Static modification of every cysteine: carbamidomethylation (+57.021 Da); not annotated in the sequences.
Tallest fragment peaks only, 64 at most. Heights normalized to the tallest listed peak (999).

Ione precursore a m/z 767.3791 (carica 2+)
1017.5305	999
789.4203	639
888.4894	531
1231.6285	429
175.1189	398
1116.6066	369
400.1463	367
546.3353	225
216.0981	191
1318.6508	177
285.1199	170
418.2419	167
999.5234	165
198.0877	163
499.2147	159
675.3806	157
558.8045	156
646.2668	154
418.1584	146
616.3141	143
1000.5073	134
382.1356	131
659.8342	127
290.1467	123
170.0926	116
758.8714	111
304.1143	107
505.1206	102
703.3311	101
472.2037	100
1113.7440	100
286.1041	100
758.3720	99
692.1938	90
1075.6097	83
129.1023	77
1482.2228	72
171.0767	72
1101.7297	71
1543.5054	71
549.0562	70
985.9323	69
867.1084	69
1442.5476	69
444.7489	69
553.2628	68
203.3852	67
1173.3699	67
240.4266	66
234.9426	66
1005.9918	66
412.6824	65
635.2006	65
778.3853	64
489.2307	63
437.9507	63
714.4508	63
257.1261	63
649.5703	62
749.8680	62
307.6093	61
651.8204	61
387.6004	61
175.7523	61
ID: GGTSDVEVNEKKDR [0.99]
PTMs: none
Calculated monoisotopic mass: 1532.7431 Da
Precursor error: +0.4 ppm
Taxon: Homo sapiens
Residues the ladder does not order: G1-T3
Marked peaks: 175.1189 [y1], 198.0877 [b3-18], 216.0981 [b3], 285.1199 [b4-18], 286.1041 [internal TSD-18], 290.1467 [y2], 304.1143 [internal TSD], 400.1463 [b5-18], 418.1584 [b5], 418.2419 [y3], 444.7489 [y7^2+], 472.2037 [internal EVNE], 499.2147 [b6-18], 546.3353 [y4], 558.8045 [y9^2+], 616.3141 [y10^2+], 646.2668 [b7], 659.8342 [y11^2+], 675.3806 [y5], 758.3720 [precursor-18^2+], 758.8714 [precursor-17^2+], 789.4203 [y6], 888.4894 [y7], 999.5234 [y8-18], 1000.5073 [y8-17], 1017.5305 [y8], 1116.6066 [y9], 1231.6285 [y10], 1318.6508 [y11]

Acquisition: The sample is from Homo sapiens. Experimental condition: clinical group: histologically normal; time: fetal; material: testis; extract: basic reversed-phase peptide fractionation; method: basic reversed-phase fractionation, LTQ Orbitrap Elite; fraction: 02. The peptide ions were fragmented by HCD.